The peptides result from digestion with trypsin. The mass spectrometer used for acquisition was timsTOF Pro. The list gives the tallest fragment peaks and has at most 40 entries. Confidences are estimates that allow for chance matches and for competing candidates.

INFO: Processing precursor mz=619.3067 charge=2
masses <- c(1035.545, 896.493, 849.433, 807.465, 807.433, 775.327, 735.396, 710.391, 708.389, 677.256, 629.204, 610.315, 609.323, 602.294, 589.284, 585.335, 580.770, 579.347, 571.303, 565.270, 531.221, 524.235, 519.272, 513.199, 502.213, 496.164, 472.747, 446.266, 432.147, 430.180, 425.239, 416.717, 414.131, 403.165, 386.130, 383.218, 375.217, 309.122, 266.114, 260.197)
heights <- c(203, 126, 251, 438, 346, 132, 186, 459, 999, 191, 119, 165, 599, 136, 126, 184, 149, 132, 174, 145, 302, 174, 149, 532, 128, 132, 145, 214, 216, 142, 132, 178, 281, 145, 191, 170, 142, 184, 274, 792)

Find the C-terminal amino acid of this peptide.
K = lysine.

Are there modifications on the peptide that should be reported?
Negative.

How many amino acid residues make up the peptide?
The peptide has 11 residues.

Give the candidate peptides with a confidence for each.
SDNNVVYADIK
Estimated confidence: 99%

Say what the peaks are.
m/z 260.197: y2
m/z 375.217: y3
m/z 446.266: y4
m/z 609.323: y5
m/z 708.389: y6
m/z 807.465: y7
m/z 1035.545: y9
m/z 414.131: b4-NH3
m/z 513.199: b5-NH3
m/z 775.327: b7-NH3

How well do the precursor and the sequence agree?
Calculation gives m/z 619.3066, hence an error of +0.2 ppm.